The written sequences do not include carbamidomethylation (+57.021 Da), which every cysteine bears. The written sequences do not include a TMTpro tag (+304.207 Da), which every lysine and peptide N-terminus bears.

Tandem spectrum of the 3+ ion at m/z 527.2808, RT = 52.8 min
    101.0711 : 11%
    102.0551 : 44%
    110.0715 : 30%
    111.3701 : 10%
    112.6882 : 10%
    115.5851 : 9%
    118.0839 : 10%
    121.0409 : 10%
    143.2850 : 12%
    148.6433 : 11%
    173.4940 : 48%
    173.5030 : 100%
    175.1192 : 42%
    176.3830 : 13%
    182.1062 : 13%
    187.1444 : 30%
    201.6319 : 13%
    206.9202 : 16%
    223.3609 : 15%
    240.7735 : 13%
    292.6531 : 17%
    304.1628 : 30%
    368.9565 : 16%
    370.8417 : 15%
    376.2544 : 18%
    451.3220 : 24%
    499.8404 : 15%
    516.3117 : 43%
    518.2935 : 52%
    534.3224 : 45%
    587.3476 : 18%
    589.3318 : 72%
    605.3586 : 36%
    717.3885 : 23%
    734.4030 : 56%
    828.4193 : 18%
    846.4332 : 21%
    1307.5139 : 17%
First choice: AASAEEQATIER
Chance of being right: 0.99
Precursor error: +2.0 ppm
Bond coverage: 9 of 11
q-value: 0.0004
Organism: Mus musculus
Order not shown by the fragments: A2-S3, T9-I10
Ion assignments:
mz,ion
589.3318,y(5)
734.4030,b(5)
518.2935,y(4)
534.3224,b(3)
102.0551,imm. E
516.3117,b(3)-18
175.1192,y(1)
605.3586,b(4)
304.1628,y(2)
717.3885,y(6)
846.4332,y(7)
828.4193,y(7)-18
376.2544,b(1)
587.3476,b(4)-18
101.0711,imm. Q

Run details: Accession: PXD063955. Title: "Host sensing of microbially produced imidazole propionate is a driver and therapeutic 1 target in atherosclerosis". Sample species: Mus musculus. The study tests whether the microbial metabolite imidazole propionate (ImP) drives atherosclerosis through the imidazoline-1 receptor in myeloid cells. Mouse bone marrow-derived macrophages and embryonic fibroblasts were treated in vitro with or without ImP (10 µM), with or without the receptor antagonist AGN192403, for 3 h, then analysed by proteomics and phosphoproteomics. The sample was digested using trypsin. MS instrument: Orbitrap Fusion | fragmentation: HCD.